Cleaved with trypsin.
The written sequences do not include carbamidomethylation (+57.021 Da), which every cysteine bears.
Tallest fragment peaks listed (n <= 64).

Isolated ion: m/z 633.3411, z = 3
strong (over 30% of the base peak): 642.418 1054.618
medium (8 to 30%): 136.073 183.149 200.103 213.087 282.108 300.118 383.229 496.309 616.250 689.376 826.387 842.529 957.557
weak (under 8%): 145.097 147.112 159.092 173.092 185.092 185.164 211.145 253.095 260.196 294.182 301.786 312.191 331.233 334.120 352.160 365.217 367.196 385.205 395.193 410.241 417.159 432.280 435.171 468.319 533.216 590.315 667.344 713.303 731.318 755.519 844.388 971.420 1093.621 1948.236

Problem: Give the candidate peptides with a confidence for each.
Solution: AQWM[Oxidation]TPLPDSIPLTALK, 99%

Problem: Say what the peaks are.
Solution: 145.097 [TA-CO internal]; 147.112 [y1+]; 159.092 [Imm-W]; 173.092 [TA internal]; 183.149 [PL-CO internal]; 185.092 [PD-CO internal]; 200.103 [b2+]; 211.145 [PL internal]; 213.087 [PD internal]; 260.196 [y2+]; 282.108 [PDS-H2O internal]; 294.182 [TPL-H2O internal]; 300.118 [PDS internal]; 312.191 [TPL internal]; 331.233 [y3+]; 334.120 [WM[Oxidation] internal]; 383.229 [PLTA internal]; 417.159 [WM[Oxidation]T-H2O internal]; 432.280 [y4+]; 435.171 [WM[Oxidation]T internal]; 496.309 [PLTAL internal]; 533.216 [b4+]; 616.250 [b5-H2O+]; 642.418 [y6+]; 713.303 [b6-H2O+]; 731.318 [b6+]; 826.387 [b7-H2O+]; 842.529 [y8+]; 844.388 [b7+]; 957.557 [y9+]; 1054.618 [y10+]

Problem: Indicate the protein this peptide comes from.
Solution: Phosphatidylinositol-specific phospholipase C X domain-containing protein (SMACR_01937, A0A8S8ZNA4), residues 136 to 152.

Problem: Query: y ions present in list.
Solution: y1, y2, y3, y4, y6, y8, y9 and y10.

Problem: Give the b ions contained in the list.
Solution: b2, b4, b6 and b7.

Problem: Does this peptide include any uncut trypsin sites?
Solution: None were missed.